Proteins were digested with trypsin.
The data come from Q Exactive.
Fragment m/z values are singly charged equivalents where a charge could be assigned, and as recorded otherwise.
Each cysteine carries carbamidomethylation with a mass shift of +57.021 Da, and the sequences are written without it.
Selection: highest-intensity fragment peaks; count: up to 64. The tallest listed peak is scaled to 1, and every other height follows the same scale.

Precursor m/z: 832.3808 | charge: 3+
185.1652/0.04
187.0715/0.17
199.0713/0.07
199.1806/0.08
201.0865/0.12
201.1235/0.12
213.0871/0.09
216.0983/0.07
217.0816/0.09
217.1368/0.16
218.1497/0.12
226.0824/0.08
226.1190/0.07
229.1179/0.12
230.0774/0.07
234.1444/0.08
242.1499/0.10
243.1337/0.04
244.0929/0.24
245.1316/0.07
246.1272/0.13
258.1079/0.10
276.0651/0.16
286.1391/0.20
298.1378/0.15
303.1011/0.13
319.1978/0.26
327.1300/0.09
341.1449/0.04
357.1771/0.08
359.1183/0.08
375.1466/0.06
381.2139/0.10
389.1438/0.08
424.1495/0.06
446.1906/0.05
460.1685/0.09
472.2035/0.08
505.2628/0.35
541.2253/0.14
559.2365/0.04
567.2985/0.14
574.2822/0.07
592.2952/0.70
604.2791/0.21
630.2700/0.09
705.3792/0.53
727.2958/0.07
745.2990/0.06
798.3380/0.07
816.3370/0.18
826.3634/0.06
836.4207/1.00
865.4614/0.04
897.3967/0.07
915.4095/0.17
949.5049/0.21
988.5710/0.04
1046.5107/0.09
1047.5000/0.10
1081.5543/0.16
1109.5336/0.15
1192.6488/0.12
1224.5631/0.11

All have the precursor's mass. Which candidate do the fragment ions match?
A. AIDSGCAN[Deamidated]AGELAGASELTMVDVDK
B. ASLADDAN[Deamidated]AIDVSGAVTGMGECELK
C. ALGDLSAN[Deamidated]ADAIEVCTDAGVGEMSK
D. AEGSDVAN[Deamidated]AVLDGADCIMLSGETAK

The answer is D. b and y ions matched in the spectrum: 0 for A, 0 for B, 3 for C and 17 for D.

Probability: 0.99
Matched peaks:
  218.15 y(2)
  319.20 y(3)
  505.26 y(5)
  592.30 y(6)
  705.38 y(7)
  836.42 y(8)
  949.50 y(9)
  1109.53 y(10)
  1224.56 y(11)
  201.09 b(2)
  258.11 b(3)
  460.17 b(5)
  559.24 b(6)
  630.27 b(7)
  745.30 b(8)
  816.34 b(9)
  915.41 b(10)
  201.12 y(2)-NH3
  574.28 y(6)-H2O
  327.13 b(4)-H2O
  541.23 b(6)-H2O
  727.30 b(8)-H2O
  897.40 b(10)-H2O
  187.07 int. EG
  217.14 int. IM-CO
  229.12 int. LD
  244.09 int. DGA
  245.13 int. IM
  276.07 int. DC
  286.14 int. DVA
  357.18 int. VAN[Deamidated]A
  359.12 int. DGAD